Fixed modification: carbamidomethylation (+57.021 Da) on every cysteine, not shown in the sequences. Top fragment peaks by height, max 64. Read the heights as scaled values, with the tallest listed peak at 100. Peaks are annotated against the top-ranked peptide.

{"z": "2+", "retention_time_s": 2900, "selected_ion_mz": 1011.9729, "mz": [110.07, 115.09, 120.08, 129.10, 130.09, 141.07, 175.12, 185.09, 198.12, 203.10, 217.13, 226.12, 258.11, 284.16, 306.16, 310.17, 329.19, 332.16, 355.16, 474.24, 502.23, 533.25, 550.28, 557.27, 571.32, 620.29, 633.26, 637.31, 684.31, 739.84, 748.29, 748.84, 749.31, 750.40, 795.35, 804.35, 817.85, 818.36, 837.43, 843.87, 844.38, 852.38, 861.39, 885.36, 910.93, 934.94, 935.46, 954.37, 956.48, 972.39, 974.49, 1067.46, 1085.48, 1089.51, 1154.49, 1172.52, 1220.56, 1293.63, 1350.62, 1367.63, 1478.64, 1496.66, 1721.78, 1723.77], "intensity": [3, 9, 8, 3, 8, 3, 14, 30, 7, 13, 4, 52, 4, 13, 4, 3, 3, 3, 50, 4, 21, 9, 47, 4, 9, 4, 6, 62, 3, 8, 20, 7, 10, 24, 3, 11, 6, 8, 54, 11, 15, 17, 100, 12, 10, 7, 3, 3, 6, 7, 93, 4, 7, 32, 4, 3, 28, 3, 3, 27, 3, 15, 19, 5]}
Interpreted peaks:
175.12	y1 +R
306.16	y2 +M
550.28	y4 +PF
637.31	y5 +S
750.40	y6 +I
837.43	y7 +S
974.49	y8 +H
1089.51	y9 +D
1220.56	y10 +M
1367.63	y11 +F
684.31	y11 2+
1496.66	y12 +E
748.84	y12 2+
1721.78	y14 +PQ
861.39	y14 2+
910.93	y15 2+ +V
203.10	b2 +TT
533.25	y4-NH3
620.29	y5-NH3
956.48	y8-H2O
1478.64	y12-H2O
739.84	y12-H2O 2+
804.35	y13-NH3 2+
852.38	y14-H2O 2+
185.09	b2-H2O
284.16	b3-H2O
198.12	int(PQ-CO)
226.12	int(PQ)
258.11	int(QE)
332.16	int(SPF)
355.16	int(PQE)
502.23	int(PQEF)
110.07	immonium H
120.08	immonium F
Shortlist:
- TTVPQEFMDHSISPFMR [99%]
Modified residues: none; Elemental formula: C89H135N23O27S2; Species: Homo sapiens; Neutral mass: 2021.931 Da

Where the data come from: Sample species: Homo sapiens. MS/MS fragmentation: HCD.